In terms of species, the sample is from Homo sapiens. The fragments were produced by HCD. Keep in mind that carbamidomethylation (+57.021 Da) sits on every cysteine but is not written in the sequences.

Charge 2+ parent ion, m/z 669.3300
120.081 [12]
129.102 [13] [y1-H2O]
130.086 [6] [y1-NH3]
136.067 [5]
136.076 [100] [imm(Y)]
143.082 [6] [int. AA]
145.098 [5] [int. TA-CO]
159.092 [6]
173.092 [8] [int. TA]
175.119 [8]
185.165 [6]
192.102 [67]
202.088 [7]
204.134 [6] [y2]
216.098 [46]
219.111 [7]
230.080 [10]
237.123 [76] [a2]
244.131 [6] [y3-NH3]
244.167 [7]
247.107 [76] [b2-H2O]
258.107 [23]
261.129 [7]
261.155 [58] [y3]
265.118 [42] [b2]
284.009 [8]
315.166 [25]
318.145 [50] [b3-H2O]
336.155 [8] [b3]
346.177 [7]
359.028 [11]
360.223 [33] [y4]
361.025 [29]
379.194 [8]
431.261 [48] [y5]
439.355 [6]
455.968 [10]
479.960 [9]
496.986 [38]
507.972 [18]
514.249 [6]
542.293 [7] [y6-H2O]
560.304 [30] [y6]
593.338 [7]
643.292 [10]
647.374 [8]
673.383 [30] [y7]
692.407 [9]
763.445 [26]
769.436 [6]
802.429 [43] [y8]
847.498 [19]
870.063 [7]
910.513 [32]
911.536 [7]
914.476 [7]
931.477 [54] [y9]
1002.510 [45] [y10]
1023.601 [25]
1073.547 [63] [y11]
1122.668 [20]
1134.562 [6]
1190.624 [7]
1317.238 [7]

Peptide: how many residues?
13 residues in total.

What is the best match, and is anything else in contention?
YTAAEEIEAVGGK
How sure: 0.99
Other possibilities: none close

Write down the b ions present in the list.
b2 and b3.

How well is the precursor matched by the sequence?
m/z (calc) = 669.3328; error = -4.2 ppm.

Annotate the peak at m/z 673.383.
The signal at m/z 673.383 corresponds to y7, namely the last 7 residues (IEAVGGK), charge 1+.